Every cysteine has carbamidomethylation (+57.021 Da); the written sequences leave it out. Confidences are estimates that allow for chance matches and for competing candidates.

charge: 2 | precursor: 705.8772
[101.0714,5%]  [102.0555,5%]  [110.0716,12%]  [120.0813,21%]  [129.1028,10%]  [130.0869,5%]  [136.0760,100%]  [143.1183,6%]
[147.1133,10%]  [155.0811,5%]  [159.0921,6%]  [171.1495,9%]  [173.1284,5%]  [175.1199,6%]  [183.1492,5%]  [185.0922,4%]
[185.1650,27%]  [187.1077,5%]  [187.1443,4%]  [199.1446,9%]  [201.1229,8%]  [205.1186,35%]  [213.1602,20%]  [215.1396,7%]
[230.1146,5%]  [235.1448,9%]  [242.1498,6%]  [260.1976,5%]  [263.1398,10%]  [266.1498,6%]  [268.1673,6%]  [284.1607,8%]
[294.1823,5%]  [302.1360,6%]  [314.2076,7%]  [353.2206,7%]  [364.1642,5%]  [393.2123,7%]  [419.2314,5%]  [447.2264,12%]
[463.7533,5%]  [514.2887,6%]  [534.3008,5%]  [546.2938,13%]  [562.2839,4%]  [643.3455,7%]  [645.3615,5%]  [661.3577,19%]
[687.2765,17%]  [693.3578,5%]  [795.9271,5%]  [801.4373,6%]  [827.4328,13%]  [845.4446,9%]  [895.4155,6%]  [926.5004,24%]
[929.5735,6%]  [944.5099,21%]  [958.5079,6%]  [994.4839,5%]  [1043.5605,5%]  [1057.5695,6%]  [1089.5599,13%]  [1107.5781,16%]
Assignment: VLTAEFPSVYVVS (99%)
Modifications: none
Elemental formula: C67H103N13O20
Monoisotopic mass: 1409.7442 Da
Cleavages seen: 8 of 12
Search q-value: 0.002
Protein match: exodeoxyribonuclease III (chApex1, B3Y932)
Residues: 140-152
Species: Gallus gallus
Residues the ladder does not order: V1-L2, A4-E5, P7-S8, V12-S13
Peaks accounted for: 102.0555: imm(E), 120.0813: imm(F), 136.0760: imm(Y), 171.1495: internal VV-CO, 185.0922: internal PS, 185.1650: a2+, 187.1077: y2-H2O+, 187.1443: internal LT-CO, 199.1446: internal VV, 205.1186: y2+, 213.1602: b2+, 215.1396: internal LT, 235.1448: internal VY-CO, 263.1398: internal VY, 266.1498: internal PSV-H2O, 284.1607: internal PSV, 302.1360: internal TAE, 314.2076: b3+, 447.2264: internal PSVY, 514.2887: b5+, 546.2938: internal PSVYV, 643.3455: b6-H2O+, 645.3615: internal PSVYVV, 661.3577: b6+, 827.4328: b8-H2O+, 845.4446: b8+, 926.5004: b9-H2O+, 944.5099: b9+, 1089.5599: b10-H2O+, 1107.5781: b10+

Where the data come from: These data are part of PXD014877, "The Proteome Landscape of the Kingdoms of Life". Sample conditions: organism: Gallus gallus; fraction: high-pH fraction 7. Proteins were cut into peptides with trypsin. Spectra were recorded on Q Exactive using HCD fragmentation.